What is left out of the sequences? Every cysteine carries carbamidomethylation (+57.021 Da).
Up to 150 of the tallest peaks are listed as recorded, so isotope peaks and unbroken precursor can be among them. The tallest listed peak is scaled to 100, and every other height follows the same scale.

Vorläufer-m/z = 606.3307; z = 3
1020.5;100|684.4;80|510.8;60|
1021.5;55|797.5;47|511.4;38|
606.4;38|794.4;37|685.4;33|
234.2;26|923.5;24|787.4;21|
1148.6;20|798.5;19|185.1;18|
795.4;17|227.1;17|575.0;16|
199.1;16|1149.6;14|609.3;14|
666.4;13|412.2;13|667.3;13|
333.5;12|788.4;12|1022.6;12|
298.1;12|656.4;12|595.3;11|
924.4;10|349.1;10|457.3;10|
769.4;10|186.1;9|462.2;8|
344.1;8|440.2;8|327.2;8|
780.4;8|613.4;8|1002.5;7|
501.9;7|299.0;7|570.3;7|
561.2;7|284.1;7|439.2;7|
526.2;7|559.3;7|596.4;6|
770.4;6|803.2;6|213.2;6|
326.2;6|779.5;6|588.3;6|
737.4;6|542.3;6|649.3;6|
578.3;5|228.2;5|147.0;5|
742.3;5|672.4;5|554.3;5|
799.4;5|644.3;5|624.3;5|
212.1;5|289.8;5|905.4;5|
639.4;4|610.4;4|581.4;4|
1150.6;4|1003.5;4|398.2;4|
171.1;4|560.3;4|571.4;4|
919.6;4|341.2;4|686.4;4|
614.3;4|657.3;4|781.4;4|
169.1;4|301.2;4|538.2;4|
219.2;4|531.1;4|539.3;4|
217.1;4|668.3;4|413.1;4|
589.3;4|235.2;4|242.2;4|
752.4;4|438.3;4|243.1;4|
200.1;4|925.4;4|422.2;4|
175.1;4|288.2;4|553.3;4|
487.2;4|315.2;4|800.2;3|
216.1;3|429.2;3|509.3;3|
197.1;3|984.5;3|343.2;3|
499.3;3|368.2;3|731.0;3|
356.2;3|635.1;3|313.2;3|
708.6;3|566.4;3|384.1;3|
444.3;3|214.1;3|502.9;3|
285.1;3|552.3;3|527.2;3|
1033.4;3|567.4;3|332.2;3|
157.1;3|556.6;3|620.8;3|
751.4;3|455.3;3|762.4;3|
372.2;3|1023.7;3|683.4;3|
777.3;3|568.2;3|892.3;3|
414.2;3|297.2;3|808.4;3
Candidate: KVLNASAIPEGQFIDSK
Reliability: 99%
Mods: none | Calculated monoisotopic mass: 1815.9731 Da | Error: -1.5 ppm | Intensity explained: 44% | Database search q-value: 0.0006 | Precursor neutral mass: 1815.970 Da
Matched peaks: [(147.0, "y1"), (234.2, "y2"), (349.1, "y3"), (609.3, "y5"), (737.4, "y6"), (794.4, "y7"), (923.5, "y8"), (1020.5, "y9"), (510.8, "y9(2+)"), (341.2, "b3"), (455.3, "b4"), (526.2, "b5"), (613.4, "b6"), (684.4, "b7"), (797.5, "b8"), (595.3, "b6-18"), (666.4, "b7-18"), (656.4, "a7"), (462.2, "y4 or y8(2+)"), (610.4, "y5 M+1"), (614.3, "b6 M+1"), (685.4, "b7 M+1"), (798.5, "b8 M+1"), (924.4, "y8 M+1"), (1021.5, "y9 M+1")]

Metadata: Species: Homo sapiens. Conditions of this sample: material: skeletal muscle biopsy; clinical group: healthy (no neuromuscular disorder); extract: whole tissue protein lysate, tryptic digest. Protease for the digest: trypsin. Acquired on Orbitrap Fusion Lumos with HCD. Expect fragment mass errors of up to 0.5 m/z.